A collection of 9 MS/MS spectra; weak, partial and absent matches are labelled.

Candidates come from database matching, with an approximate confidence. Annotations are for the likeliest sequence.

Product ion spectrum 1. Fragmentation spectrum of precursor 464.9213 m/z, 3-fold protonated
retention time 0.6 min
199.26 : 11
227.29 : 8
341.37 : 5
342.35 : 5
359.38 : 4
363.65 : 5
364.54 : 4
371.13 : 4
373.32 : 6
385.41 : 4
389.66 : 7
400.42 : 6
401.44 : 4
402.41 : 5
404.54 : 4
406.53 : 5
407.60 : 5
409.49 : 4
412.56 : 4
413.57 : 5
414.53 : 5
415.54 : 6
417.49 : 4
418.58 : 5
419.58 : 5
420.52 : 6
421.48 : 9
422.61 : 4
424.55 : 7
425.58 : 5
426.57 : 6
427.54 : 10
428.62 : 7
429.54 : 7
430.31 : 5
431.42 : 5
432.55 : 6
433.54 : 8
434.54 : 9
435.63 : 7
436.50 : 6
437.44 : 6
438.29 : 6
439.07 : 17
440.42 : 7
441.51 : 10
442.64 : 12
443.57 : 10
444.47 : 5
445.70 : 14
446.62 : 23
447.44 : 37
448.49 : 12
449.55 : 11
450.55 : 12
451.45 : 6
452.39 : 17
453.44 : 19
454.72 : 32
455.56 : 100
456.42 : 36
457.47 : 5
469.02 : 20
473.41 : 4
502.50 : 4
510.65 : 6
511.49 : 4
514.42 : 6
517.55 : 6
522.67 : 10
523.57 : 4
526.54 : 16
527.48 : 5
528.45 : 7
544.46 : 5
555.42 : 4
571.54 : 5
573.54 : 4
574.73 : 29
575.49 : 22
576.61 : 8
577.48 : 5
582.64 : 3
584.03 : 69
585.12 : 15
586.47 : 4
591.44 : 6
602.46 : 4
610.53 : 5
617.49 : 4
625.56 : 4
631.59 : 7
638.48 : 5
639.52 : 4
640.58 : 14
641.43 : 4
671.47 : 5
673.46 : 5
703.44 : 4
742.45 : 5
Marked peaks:
a(2)	199.26
y(11)+++	427.54
b(8)++	454.72
y(8)++	469.02
y(9)++	526.54
y(10)++	584.03
y(11)++	640.58
y(6)	671.47
First choice: LLDN[Deamidated]HKGQLPTR
Match confidence: 75%
Runners-up: LLDNHKGQ[Deamidated]LPTR (20%)
The fragments leave the site open.

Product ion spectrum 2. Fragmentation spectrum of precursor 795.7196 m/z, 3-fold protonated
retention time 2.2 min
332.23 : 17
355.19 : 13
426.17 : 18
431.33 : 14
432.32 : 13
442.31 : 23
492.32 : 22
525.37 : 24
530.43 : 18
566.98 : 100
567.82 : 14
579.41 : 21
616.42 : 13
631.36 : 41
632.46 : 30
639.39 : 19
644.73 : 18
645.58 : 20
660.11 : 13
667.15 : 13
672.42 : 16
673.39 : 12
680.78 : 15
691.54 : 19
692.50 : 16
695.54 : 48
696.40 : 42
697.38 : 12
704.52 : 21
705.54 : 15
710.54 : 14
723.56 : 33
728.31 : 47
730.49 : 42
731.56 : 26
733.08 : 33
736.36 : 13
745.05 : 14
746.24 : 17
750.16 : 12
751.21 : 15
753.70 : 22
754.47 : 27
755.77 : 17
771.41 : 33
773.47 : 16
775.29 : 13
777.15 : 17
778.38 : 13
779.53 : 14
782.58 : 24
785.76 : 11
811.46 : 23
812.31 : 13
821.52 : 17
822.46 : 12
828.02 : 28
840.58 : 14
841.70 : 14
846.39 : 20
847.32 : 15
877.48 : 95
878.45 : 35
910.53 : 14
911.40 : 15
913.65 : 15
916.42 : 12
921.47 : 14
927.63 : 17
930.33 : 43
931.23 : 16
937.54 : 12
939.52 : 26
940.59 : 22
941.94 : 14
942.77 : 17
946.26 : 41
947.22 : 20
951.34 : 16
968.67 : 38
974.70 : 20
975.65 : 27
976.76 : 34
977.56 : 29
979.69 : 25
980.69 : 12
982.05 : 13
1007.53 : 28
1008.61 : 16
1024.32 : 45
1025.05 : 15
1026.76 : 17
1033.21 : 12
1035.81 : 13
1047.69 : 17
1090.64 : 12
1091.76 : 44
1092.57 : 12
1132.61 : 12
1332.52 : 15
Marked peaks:
y(4)	492.32
b(6)-H2O	631.36
y(5)	639.39
b(13)++	667.15
y(12)++	704.52
b(14)++	723.56
y(14)++	782.58
y(7)	811.46
y(7) iso1	812.31
b(8)	821.52
b(8) iso1	822.46
y(8)	939.52
b(19)++	975.65
b(11)	1090.64
First choice: SGEDIFGDGVLEILQDGFGFLR picked at isotope +1
Match confidence: 55%
Runners-up: SGEDIFGDGVLEILQ[Deamidated]DGFGFLR (35%)
The extra dalton could be deamidation or an isotope peak.

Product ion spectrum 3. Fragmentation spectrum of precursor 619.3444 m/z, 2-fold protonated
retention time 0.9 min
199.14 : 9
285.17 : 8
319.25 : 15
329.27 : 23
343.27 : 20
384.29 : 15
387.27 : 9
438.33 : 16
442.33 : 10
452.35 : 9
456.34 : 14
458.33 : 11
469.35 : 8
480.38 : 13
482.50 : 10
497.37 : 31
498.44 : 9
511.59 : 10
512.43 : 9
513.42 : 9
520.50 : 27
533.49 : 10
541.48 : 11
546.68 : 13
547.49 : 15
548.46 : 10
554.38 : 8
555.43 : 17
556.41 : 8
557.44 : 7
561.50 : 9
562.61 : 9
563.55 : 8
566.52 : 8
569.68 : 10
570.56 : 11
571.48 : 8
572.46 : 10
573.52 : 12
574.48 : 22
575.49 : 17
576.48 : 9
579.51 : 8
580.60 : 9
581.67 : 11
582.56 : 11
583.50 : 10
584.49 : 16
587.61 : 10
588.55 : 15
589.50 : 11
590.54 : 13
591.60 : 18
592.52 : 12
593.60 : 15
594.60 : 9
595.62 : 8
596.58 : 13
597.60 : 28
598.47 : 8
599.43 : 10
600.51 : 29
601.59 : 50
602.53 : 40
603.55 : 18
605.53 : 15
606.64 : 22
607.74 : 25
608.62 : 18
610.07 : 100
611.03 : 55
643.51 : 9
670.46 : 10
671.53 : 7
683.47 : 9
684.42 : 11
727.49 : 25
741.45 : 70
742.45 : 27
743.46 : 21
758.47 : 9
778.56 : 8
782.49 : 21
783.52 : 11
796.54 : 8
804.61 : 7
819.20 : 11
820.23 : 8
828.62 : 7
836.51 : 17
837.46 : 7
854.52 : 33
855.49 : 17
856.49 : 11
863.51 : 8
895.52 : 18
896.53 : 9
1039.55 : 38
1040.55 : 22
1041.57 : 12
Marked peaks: none made
First choice: none found

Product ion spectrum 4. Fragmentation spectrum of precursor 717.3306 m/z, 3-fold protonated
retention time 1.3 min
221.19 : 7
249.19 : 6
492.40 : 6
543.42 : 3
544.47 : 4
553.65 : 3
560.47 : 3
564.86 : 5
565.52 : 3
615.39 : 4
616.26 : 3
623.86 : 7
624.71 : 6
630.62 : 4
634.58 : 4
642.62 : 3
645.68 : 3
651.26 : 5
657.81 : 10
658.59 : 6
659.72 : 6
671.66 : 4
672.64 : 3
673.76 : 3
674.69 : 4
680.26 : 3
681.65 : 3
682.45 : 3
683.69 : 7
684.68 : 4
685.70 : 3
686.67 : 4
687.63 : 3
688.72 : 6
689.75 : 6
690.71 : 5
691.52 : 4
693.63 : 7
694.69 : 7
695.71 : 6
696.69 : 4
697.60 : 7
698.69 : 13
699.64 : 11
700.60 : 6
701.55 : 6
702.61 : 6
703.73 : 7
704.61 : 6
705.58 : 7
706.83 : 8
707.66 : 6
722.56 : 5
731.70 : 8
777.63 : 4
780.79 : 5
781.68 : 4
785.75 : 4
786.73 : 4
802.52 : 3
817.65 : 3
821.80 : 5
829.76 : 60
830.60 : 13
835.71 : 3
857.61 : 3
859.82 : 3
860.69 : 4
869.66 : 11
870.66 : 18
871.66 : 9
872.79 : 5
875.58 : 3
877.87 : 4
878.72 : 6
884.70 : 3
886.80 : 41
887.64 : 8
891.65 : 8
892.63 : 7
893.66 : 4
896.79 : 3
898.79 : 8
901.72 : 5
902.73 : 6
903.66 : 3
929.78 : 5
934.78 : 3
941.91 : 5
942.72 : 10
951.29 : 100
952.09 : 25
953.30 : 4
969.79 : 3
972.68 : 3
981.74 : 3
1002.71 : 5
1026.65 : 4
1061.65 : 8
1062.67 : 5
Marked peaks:
b(2)	249.19
y(11)++	657.81
y(12)++	731.70
y(14)++	829.76
y(15)++	886.80
y(16)-H2O++	942.72
y(16)++	951.29
First choice: TFEN[Deamidated]PVFWGVDLSSEHER
Match confidence: 80%
Runners-up: none

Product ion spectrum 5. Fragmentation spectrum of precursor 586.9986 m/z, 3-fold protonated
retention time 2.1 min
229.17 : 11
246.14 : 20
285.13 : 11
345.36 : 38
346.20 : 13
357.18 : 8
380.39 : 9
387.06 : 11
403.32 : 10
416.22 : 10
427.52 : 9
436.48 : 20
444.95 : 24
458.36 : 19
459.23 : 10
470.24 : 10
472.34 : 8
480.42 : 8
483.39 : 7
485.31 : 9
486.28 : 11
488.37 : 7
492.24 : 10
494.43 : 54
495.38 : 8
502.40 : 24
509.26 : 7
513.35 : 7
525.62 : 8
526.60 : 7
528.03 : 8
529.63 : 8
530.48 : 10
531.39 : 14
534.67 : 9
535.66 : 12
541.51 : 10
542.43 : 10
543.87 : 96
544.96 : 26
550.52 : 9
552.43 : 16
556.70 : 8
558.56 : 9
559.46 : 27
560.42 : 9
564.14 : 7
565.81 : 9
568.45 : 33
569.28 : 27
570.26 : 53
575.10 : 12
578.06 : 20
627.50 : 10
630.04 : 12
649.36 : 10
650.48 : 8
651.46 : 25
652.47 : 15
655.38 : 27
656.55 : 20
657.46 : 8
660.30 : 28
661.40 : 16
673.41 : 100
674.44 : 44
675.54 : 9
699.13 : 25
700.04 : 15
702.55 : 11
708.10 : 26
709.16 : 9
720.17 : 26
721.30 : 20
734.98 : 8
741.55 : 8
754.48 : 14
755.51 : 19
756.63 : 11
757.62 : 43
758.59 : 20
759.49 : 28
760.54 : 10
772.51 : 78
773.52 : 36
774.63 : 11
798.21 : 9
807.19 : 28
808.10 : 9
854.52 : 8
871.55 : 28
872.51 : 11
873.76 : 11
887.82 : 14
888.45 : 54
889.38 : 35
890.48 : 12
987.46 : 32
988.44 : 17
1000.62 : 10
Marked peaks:
y(2)-NH3	229.17
y(2)	246.14
b(2)-H2O	285.13
y(3)	345.36
y(7)++	387.06
y(8)++	436.48
b(7)++	444.95
y(4)	458.36
b(8)++	494.43
b(4)-H2O	513.35
b(9)++	543.87
y(10)++	550.52
y(5)	559.46
y(5) iso1	560.42
b(11)++	651.46
y(6)-H2O or y(12)-H2O++	655.38
b(5)	660.30
b(5) iso1	661.40
y(6)	673.41
y(6) iso1	674.44
b(12)++	708.10
b(13)++	757.62
b(6)	759.49
b(6) iso1	760.54
y(7)	772.51
y(7) iso1	773.52
b(14)++	807.19
y(8)-NH3	854.52
y(8)	871.55
y(8) iso1	872.51
b(7)	888.45
b(7) iso1	889.38
b(8)	987.46
b(8) iso1	988.44
y(9)	1000.62
First choice: [Acetyl]-LFEVEVEVVNTLVVK
Match confidence: 60%
Runners-up: none

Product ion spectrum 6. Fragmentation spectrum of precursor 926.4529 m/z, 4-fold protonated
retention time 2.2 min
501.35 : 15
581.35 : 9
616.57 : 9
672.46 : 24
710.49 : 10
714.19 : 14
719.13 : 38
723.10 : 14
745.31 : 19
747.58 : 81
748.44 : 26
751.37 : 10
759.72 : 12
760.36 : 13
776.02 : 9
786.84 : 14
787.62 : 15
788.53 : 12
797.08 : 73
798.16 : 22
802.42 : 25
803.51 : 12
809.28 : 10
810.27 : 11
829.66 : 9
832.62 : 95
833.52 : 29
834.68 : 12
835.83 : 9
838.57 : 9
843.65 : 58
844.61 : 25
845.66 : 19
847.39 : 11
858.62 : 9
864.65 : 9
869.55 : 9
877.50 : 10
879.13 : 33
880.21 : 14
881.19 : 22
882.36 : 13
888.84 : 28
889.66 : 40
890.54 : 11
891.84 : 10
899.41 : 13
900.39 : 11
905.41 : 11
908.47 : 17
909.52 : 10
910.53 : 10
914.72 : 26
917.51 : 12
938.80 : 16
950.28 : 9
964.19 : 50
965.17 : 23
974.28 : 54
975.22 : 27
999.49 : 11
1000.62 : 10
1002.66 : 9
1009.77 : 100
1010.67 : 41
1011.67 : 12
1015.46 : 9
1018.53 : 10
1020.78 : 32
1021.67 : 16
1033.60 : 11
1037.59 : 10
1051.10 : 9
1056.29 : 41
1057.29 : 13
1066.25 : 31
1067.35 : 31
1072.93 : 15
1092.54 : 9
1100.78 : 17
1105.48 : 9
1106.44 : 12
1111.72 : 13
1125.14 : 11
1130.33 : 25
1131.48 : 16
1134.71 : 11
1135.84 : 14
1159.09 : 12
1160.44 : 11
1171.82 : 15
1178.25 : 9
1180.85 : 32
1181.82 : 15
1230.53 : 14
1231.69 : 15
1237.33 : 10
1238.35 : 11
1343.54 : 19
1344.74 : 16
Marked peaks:
b(6) or b(12)++	672.46
y(12)++	719.13
y(13)++	747.58
y(6)	760.36
y(14)++	797.08
y(15)++	832.62
y(7)	847.39
b(17)++	914.72
y(17)++	938.80
b(18)++	964.19
y(18)++	974.28
y(19)++	1009.77
b(19)++	1020.78
y(8)	1037.59
b(20)++	1056.29
y(20)++	1066.25
y(21)++	1130.33
y(22)++	1180.85
b(11)	1230.53
y(23)++	1237.33
b(12)	1343.54
b(12) iso1	1344.74
First choice: VLC[Carbamidomethyl]LADDEQDALTQLAAVLAVGSQALW[Trp->Kynurenin]SDDAFHR
Match confidence: 70%
Runners-up: none

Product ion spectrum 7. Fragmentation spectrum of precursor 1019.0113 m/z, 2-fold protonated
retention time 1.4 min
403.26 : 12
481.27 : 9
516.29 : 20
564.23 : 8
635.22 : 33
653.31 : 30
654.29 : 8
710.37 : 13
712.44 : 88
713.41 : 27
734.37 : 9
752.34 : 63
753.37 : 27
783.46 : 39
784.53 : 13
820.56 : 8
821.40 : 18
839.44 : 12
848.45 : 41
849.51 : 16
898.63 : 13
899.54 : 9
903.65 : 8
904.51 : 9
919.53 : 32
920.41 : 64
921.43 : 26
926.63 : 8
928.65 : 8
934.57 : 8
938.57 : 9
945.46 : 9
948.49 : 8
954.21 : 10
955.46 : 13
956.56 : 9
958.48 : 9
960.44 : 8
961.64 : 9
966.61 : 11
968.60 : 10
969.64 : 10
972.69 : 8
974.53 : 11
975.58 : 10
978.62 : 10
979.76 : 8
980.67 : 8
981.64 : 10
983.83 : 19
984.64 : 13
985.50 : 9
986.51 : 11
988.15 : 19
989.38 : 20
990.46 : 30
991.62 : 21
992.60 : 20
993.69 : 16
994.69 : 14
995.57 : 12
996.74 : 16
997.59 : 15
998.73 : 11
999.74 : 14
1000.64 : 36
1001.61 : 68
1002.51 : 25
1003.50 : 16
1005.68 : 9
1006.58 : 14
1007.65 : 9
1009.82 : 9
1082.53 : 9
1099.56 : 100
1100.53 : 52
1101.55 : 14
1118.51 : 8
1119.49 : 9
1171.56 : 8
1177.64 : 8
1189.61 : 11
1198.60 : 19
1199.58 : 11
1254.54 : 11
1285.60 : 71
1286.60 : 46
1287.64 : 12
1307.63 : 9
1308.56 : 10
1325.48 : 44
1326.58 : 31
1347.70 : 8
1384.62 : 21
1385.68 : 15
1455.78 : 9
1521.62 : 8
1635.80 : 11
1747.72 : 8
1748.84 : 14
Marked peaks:
y(3)	403.26
b(3)	481.27
y(4)	516.29
b(4)-H2O	564.23
b(5)-H2O	635.22
b(5)	653.31
b(5) iso1	654.29
y(6)	712.44
y(6) iso1	713.41
b(6)-H2O	734.37
b(6)	752.34
b(6) iso1	753.37
y(7)	783.46
y(7) iso1	784.53
b(7)-H2O	821.40
b(7)	839.44
y(8)	898.63
y(8) iso1	899.54
b(8)-H2O	920.41
b(8)	938.57
y(10)-NH3	1082.53
y(10)	1099.56
y(10) iso1	1100.53
y(11)	1198.60
y(11) iso1	1199.58
b(11)	1254.54
y(12)	1285.60
y(12) iso1	1286.60
b(12)-H2O	1307.63
b(12)-NH3	1308.56
b(12)	1325.48
b(12) iso1	1326.58
y(13)	1384.62
y(13) iso1	1385.68
y(14)	1455.78
b(14)	1521.62
b(16)	1747.72
First choice: [Acetyl]-YFQTAVSVSNDAPVLLDR
Match confidence: 80%
Runners-up: none

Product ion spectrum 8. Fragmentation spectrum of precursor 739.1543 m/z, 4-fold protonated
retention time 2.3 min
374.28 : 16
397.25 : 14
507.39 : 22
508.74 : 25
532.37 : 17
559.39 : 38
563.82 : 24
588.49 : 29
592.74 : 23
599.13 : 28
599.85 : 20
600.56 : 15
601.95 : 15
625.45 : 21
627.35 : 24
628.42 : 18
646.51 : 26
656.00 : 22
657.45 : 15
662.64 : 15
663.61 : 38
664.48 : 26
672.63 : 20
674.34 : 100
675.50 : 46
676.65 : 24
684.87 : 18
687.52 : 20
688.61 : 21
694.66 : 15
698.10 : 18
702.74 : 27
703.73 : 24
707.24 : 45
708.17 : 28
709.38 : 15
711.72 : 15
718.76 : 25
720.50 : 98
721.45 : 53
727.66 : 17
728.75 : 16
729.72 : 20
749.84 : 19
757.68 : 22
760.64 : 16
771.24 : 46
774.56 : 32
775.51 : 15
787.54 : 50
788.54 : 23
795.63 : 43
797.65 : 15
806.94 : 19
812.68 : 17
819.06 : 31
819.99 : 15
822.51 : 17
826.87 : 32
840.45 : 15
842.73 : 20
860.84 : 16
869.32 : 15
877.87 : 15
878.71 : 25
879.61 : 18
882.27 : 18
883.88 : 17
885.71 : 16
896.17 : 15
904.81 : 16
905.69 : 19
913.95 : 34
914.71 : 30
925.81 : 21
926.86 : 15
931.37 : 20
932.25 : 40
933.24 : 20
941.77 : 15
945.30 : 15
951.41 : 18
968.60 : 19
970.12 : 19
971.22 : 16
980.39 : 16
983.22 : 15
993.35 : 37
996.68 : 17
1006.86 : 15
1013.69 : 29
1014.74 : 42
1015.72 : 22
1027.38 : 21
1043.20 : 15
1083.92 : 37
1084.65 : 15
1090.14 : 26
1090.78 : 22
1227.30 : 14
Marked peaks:
y(3)	374.28
y(5)	559.39
b(7)	646.51
y(6)-NH3	657.45
y(6)	674.34
y(6) iso1	675.50
y(13)++	707.24
b(15)++	720.50
y(14)++	757.68
b(16)++	771.24
b(8)	774.56
b(8) iso1	775.51
y(7)	787.54
y(7) iso1	788.54
y(16)++	878.71
y(17)++	913.95
b(19)++	941.77
b(11)	1013.69
b(21)++	1027.38
b(22)++	1083.92
y(21)++	1090.14
First choice: IATFGGVQPAALAELTEVLNGLLDGQNLK picked at isotope +1
Match confidence: 80%
Runners-up: IATFGGVQPAALAELTEVLN[Deamidated]GLLDGQNLK (5%)
The extra dalton could be deamidation or an isotope peak.

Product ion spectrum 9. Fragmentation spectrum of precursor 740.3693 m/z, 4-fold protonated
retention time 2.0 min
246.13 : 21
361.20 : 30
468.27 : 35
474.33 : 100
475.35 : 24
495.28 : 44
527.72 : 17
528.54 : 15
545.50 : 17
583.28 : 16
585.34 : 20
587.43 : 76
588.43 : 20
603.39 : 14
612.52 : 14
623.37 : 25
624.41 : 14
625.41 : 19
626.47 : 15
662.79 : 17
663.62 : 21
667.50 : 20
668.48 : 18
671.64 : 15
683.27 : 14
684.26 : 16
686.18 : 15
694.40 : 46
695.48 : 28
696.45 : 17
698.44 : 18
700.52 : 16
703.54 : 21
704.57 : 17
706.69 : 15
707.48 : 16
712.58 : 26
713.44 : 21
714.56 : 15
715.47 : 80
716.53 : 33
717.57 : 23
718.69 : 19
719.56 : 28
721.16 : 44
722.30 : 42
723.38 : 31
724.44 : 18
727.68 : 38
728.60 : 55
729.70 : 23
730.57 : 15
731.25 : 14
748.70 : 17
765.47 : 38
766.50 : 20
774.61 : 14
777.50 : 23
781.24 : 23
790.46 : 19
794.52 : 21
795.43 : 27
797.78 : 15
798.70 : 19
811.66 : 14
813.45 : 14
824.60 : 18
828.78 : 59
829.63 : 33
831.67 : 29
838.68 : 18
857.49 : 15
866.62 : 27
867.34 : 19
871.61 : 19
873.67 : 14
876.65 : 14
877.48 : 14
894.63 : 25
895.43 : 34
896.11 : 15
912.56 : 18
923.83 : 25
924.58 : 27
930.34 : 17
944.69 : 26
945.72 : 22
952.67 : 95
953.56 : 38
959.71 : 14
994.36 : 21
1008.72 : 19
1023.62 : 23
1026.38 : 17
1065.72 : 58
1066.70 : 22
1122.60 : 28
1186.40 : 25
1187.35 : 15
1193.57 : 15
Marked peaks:
y(2) or a(3)	246.13
y(3)	361.20
y(4)	474.33
y(4) iso1	475.35
y(5)	587.43
y(5) iso1	588.43
b(6)	667.50
y(6)-NH3	698.44
b(13)++	712.58
y(6)	715.47
y(6) iso1	716.53
b(9) or y(16)++	924.58
b(17)++	952.67
b(19)++	1065.72
b(21)++	1186.40
First choice: TTAFFVAADWLAEHIDDPEIQILDAR picked at isotope +1
Match confidence: 99%
Runners-up: none

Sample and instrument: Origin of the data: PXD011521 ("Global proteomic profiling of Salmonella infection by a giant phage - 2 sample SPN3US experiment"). The digestion used trypsin. The peptides were measured on LTQ Orbitrap Velos. Fragment m/z values are accurate only to about 0.5.